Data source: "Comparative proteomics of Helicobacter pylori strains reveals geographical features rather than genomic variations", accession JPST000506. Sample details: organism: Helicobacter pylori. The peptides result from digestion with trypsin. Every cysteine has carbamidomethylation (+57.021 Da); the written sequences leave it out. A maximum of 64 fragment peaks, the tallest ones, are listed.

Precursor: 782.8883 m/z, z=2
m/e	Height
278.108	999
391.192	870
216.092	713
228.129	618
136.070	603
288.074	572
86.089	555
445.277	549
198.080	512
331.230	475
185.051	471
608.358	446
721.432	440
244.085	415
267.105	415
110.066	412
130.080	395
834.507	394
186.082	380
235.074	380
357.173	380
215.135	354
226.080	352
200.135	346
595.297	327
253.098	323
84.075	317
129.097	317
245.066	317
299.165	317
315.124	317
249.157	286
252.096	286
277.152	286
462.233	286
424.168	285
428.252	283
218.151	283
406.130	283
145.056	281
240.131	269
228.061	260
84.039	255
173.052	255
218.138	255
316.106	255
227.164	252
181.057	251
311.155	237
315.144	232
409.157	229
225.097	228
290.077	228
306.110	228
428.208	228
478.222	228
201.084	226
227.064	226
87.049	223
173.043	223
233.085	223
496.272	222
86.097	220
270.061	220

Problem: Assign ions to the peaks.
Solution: y2 218.151, y3 331.230, y4 445.277, y5 608.358, y6 721.432, y7 834.507, b2 173.052, b3 288.074, y4-NH3 428.252, a2 145.056, Imm-L/I 86.097

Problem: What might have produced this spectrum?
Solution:
- DGDEANEIIYNLAK | high